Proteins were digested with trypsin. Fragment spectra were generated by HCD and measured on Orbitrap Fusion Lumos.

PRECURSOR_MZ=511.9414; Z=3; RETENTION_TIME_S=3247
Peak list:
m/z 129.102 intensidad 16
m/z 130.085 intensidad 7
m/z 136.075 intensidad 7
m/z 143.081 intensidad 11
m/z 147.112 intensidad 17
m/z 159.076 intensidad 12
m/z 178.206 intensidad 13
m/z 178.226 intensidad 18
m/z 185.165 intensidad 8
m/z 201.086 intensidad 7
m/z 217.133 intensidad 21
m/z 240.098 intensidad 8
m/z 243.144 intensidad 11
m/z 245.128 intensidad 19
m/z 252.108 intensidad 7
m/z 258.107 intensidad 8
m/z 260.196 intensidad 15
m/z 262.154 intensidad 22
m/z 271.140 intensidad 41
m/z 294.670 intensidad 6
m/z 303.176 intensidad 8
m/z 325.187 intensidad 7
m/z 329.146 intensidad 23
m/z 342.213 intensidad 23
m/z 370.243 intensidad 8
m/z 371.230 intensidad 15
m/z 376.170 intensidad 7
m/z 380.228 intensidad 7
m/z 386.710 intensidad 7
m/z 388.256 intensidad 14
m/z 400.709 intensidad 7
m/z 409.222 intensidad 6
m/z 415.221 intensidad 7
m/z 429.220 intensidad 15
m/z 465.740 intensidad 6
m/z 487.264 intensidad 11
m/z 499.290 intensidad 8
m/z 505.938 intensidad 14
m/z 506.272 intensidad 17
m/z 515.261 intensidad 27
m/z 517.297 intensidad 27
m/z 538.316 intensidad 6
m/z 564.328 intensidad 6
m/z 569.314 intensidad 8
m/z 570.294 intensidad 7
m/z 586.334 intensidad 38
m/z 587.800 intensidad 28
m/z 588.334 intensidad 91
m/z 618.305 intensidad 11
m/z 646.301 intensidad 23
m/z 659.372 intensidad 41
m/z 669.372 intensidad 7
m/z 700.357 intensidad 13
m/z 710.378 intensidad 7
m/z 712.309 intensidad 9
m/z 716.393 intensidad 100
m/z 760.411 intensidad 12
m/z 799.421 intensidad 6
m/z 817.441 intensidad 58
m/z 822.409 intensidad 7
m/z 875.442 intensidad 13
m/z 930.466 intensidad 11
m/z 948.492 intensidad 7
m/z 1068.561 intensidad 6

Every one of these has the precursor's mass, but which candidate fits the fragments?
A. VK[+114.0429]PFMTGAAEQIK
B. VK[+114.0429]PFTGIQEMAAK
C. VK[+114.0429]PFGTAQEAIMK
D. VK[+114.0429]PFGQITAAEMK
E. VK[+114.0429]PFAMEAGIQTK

VK[+114.0429]PFMTGAAEQIK, candidate A.

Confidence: very strong
Labelled peaks: 716.39 y_7 | 588.33 y_5 | 817.44 y_8 | 659.37 y_6 | 586.33 b_4 | 587.80 y_11-H2O++ | 517.30 y_4 | 329.15 AEQ internal | 342.21 b_2 | 217.13 PF-CO internal | 245.13 PF internal | 147.11 y_1 | 506.27 parent-H2O+++ isotope | 129.10 y_1-H2O | 429.22 b_7-H2O++ | 371.23 y_3-NH3 | 260.20 y_2 | 388.26 y_3 | 505.94 parent-H2O+++ | 875.44 b_7 | 159.08 TG internal | 930.47 y_9-H2O | 487.26 K[+114.0429]PF internal | 618.31 K[+114.0429]PFM internal | 143.08 AA internal | 370.24 y_3-H2O | 258.11 EQ internal | 499.29 y_4-H2O | 240.10 EQ-H2O internal | 130.09 y_1-NH3 | 400.71 b_6-H2O++ | 376.17 PFM internal | 201.09 AE internal | 325.19 b_2-NH3 | 294.67 y_5++ | 465.74 y_9-H2O++ | 409.22 y_8++